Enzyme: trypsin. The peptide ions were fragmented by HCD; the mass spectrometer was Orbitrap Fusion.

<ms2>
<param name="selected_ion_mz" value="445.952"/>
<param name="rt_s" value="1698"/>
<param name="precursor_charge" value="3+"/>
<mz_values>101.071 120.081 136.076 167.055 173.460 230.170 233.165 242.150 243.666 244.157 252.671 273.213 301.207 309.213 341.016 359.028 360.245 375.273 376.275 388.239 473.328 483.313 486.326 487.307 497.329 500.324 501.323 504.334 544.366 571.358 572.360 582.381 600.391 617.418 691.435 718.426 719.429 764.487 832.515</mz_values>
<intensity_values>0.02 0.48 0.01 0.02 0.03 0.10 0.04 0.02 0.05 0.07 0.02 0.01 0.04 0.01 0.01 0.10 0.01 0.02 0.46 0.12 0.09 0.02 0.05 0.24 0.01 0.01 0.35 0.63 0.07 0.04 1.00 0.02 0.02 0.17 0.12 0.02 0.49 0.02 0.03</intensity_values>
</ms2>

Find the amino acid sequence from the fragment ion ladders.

Converting the precursor at m/z 445.952 (3+) to neutral mass gives 1334.834 Da.

For the y series, read from the C-terminus and start from water plus a proton (19.018):
y1 376.275: +357.257 = K(+229.16)
y2 504.334: +128.059 = Q
y3 617.418: +113.084 = L/I
y4 764.487: +147.069 = F
Spacing between the final y ion and MH+: 571.35 = possibly R + W, after taking off the terminal +229.16 (order not shown)

b series, read from the N-terminus, beginning at a proton (1.007):
b1 301.207: +300.200 = A with the terminal +229.16
b2 388.239: +87.032 = S
b3 501.323: +113.084 = L/I
b4 572.360: +71.037 = A
b5 719.429: +147.069 = F
b6 832.515: +113.086 = L/I
From: last b ion; to: whole peptide (MH+ - H2O); difference: 485.32 = possibly K(+229.16) + Q (order not shown)

The peptide [+229.1629]-ASLAFLQK[+229.1629] is the match, with a theoretical mass of 1334.833 Da. The ladders do not distinguish L from I.

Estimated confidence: secure
Ions assigned: 572.36 [b(4)]; 504.33 [y(2)]; 719.43 [b(5)]; 120.08 [F immonium]; 376.28 [y(1)]; 501.32 [b(3)]; 487.31 [y(2)-17]; 617.42 [y(3)]; 691.44 [a(5)]; 388.24 [b(2)]; 230.17 [intact tag]; 473.33 [a(3)]; 544.37 [a(4)]; 244.16 [y(2)-17^2]; 486.33 [y(2)-18]; 301.21 [b(1)]; 832.52 [b(6)]; 764.49 [y(4)]; 252.67 [y(2)^2]; 483.31 [b(3)-18]; 101.07 [Q immonium]; 600.39 [y(3)-17]; 242.15 [internal LQ]; 309.21 [y(3)^2]; 273.21 [a(1)]; 360.25 [a(2)]